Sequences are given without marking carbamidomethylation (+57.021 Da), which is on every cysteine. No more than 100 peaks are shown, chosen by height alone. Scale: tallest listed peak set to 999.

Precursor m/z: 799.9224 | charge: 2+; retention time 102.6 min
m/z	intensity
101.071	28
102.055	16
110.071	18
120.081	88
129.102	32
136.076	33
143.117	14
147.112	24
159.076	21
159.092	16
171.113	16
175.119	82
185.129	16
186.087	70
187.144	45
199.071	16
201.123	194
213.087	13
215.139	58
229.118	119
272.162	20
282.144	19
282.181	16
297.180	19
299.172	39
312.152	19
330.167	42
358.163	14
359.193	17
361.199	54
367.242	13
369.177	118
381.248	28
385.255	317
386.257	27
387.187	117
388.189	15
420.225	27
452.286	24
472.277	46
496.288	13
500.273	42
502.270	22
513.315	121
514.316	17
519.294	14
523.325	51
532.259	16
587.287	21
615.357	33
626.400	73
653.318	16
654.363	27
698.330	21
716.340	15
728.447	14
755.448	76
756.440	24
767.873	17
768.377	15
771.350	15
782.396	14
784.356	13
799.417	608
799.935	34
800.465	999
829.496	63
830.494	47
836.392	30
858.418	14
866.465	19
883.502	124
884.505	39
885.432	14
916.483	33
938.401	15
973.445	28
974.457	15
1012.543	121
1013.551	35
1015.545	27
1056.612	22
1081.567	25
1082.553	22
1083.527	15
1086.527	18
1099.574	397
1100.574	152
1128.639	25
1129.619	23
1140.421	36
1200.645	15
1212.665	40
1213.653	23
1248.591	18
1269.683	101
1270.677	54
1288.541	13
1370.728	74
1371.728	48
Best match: DITGLSEQELQPLR
Probability correct: 0.99
Modified residues: none
Calculated monoisotopic mass: 1597.8312 Da
Precursor mass error: -0.6 ppm
Bonds covered: 11 of 13
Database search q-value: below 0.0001
Observed mass: 1597.830 Da
Residues the ladder does not order: D1-I2, P12-L13
Fragment annotation: 175.12: y1, 385.26: y3, 513.32: y4, 626.40: y5, 755.45: y6, 883.50: y7, 1012.54: y8, 1099.57: y9, 1212.67: y10, 1269.68: y11, 1370.73: y12, 229.12: b2, 330.17: b3, 387.19: b4, 500.27: b5, 716.34: b7, 973.45: b9, 1086.53: b10, 496.29: y4-NH3, 866.47: y7-NH3, 1081.57: y9-H2O, 1082.55: y9-NH3, 312.15: b3-H2O, 369.18: b4-H2O, 698.33: b7-H2O, 201.12: a2, 359.19: a4, 472.28: a5, 143.12: internal GL-CO, 159.08: internal TG, 171.11: internal GL, 187.14: internal IT-CO, 215.14: internal IT, 272.16: internal ITG, 452.29: internal LQPL, 101.07: imm Q, 102.06: imm E, 386.26: y3 M+1, 388.19: b4 M+1, 514.32: y4 M+1, 884.51: y7 M+1, 1013.55: y8 M+1, 1100.57: y9 M+1, 1270.68: y11 M+1, 1371.73: y12 M+1
Further peaks fit a co-eluting peptide: ANLAGGDANITAAQANITILQAQR/3 at m/z 799.09, with 186.09: b2, 299.17: b3, 502.27: y4, 615.36: y5, 728.45: y6, 784.36: b9, 1056.61: y9

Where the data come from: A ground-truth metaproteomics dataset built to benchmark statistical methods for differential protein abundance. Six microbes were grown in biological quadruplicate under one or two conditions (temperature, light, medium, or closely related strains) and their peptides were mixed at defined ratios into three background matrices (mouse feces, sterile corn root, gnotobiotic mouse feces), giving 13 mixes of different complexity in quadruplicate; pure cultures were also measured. Protease for the digest: trypsin. Acquisition details: instrument Orbitrap Exploris 480, fragmentation HCD.